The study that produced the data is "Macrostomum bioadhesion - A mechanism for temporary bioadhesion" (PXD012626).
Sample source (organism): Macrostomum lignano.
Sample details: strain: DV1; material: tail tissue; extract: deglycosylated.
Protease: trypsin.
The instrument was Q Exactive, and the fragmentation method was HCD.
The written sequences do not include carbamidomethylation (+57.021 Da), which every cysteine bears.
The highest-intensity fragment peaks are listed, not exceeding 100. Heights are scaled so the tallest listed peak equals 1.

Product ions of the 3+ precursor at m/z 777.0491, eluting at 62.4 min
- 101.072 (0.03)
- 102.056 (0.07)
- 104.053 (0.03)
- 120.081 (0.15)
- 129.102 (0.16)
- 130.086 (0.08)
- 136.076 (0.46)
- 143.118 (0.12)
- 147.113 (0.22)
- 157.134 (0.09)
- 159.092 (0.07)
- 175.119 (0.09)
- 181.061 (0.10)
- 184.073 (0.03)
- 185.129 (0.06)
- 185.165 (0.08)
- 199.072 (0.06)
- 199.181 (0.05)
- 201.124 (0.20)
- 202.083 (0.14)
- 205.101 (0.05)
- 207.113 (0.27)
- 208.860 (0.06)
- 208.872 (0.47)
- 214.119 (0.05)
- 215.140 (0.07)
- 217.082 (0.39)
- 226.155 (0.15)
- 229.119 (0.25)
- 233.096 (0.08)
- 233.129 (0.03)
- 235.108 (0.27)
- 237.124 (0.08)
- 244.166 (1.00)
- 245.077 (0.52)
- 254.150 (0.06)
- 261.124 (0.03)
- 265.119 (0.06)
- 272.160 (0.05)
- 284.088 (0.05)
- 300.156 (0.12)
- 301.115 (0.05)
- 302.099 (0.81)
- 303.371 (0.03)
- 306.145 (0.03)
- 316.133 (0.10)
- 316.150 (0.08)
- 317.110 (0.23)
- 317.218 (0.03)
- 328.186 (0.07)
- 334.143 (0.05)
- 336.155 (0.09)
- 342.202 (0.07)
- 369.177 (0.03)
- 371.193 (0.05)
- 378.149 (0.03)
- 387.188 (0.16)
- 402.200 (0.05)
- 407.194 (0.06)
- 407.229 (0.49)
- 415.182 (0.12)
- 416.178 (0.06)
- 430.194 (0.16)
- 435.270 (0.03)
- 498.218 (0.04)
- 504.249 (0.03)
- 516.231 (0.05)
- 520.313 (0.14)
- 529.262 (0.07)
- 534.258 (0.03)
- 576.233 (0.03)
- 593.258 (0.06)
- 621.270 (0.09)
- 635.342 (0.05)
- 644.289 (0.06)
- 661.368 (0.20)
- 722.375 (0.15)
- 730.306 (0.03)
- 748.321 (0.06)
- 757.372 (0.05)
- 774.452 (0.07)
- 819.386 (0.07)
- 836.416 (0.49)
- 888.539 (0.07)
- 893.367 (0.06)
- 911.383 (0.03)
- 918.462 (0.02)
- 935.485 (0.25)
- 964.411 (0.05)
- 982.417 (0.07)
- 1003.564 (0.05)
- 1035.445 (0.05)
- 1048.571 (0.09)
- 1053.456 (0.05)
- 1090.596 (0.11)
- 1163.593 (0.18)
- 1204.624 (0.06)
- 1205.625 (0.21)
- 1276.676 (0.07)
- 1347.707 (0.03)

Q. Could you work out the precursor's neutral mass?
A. First m/z − 1.00728, then × 3: 2328.125 Da.

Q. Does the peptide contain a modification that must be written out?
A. No, there is none to report.

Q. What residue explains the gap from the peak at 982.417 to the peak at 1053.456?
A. That is a gap of 71.039, so it matches alanine (A) (residue mass 71.037).

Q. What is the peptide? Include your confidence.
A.
  DEGITMTYAAIDLVNSDIYPK (99%)

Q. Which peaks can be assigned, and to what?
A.
ion	m/z
y(2)	244.166
b(3)	302.099
b(2)	245.077
y(3)	407.229
y(7)	836.416
Imm-Y	136.076
a(2)	217.082
y(8)	935.485
internal-ID	229.119
internal-NSD	317.110
y(1)	147.113
internal-ID-28	201.124
y(10)	1163.593
a(4)	387.188
internal-NSDI	430.194
y(1)-18	129.102
y(6)	722.375
y(2)-18	226.155
internal-NS	202.083
y(4)	520.313
b(4)	415.182
internal-EGI	300.156
internal-TMT-18	316.133
y(9)	1048.571
internal-AI-28	157.134
internal-TYA	336.155
internal-TM	233.096
internal-SDI	316.150
y(1)-17	130.086
internal-TY-28	237.124
internal-DLV	328.186
b(9)	982.417
internal-IT	215.140
internal-IDL	342.202
y(7)-17	819.386
Imm-E	102.056
y(11)	1276.676
b(8)-18	893.367
internal-GIT-18	254.150
internal-AI	185.129
internal-TYAA	407.194
internal-TY	265.119
b(7)	748.321
internal-VNSD	416.178
internal-TMT	334.143
internal-GIT	272.160
b(10)	1053.456
internal-VN	214.119
b(9)-18	964.411
b(10)-18	1035.445
y(5)	635.342
b(5)	516.231
internal-TM-28	205.101
internal-AAID	371.193
b(3)-18	284.088
b(5)-18	498.218
Imm-M	104.053
b(7)-18	730.306
internal-YAA	306.145
b(8)	911.383
internal-YP	261.124
internal-NS-18	184.073
y(12)	1347.707
internal-YP-28	233.129
y(8)-17	918.462
Likely co-fragmented peptide: AYIDSDLLPELFR/2 at m/z 776.41, with y(1) 175.119, b(2) 235.108, y(3) 435.270, y(5) 661.368, y(6) 774.452, y(10) 1204.624